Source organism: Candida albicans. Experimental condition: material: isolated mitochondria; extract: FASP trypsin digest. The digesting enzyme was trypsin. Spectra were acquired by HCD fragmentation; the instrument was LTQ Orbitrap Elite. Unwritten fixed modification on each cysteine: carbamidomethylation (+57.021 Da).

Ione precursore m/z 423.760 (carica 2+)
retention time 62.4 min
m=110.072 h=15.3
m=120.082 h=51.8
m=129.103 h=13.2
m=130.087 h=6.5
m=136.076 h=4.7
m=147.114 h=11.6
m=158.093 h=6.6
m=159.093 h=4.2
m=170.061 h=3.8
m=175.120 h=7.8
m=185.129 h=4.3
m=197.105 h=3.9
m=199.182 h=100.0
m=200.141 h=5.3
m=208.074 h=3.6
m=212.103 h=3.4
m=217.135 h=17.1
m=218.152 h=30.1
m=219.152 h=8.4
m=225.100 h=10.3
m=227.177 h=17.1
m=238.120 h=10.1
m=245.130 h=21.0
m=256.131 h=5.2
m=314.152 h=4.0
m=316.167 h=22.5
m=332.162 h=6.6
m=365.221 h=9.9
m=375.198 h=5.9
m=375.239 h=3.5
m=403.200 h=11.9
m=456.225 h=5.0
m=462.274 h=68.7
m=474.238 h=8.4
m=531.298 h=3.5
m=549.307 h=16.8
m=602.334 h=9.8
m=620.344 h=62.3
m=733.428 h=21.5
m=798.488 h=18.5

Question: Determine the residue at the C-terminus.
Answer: Lysine, symbol K.

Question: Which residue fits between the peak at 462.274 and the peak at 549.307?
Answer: The interval measures 87.033 and matches serine (S), residue mass 87.032.

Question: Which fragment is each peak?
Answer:
| m/z | ion |
|---|---|
| 120.082 | imm. F |
| 129.103 | y1-18 |
| 130.087 | y1-17 |
| 147.114 | y1 |
| 185.129 | int IA |
| 199.182 | a2 |
| 200.141 | y2-18 |
| 217.135 | int PF-28 |
| 218.152 | y2 |
| 227.177 | b2 |
| 238.120 | int ASP-18 |
| 245.130 | int PF |
| 256.131 | int ASP |
| 314.152 | int SPF-18 |
| 316.167 | int PFA |
| 332.162 | int SPF |
| 365.221 | y3 |
| 403.200 | int ASPF |
| 462.274 | y4 |
| 531.298 | y5-18 |
| 549.307 | y5 |
| 602.334 | y6-18 |
| 620.344 | y6 |
| 733.428 | y7 |

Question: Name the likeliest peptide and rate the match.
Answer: IIASPFAK 0.99

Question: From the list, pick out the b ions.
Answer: b2.

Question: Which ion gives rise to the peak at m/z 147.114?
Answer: The ion y1 accounts for m/z 147.114: the last residue (K), charge 1+.

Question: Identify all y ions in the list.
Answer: y1, y2, y3, y4, y5, y6 and y7.

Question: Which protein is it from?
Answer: Acetyltransferase component of pyruvate dehydrogenase complex (LAT1, Q5AGX8), residues 182 to 189.